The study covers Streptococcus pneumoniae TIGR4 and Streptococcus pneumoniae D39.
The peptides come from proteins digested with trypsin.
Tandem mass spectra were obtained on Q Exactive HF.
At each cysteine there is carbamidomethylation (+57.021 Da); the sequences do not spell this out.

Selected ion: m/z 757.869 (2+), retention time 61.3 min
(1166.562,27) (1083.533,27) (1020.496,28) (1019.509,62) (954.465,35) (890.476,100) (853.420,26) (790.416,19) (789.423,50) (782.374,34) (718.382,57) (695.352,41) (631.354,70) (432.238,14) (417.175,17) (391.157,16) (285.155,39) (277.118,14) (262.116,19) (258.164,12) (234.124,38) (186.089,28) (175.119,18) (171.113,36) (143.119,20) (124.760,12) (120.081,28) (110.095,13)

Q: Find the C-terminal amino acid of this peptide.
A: It is arginine (R).

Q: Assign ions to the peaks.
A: 890.476 y(8)-CH4SO, 631.354 y(5)-CH4SO, 1019.509 y(9)-CH4SO, 718.382 y(6)-CH4SO, 789.423 y(7)-CH4SO, 695.352 y(5), 285.155 b(3), 171.113 b(2), 954.465 y(8), 782.374 y(6), 120.081 imm. F, 853.420 y(7), 143.119 a(2), 175.119 y(1)

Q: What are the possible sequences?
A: VANFETASPLYM[Oxidation]R
Chance of being right: 0.99
Not ruled out: none close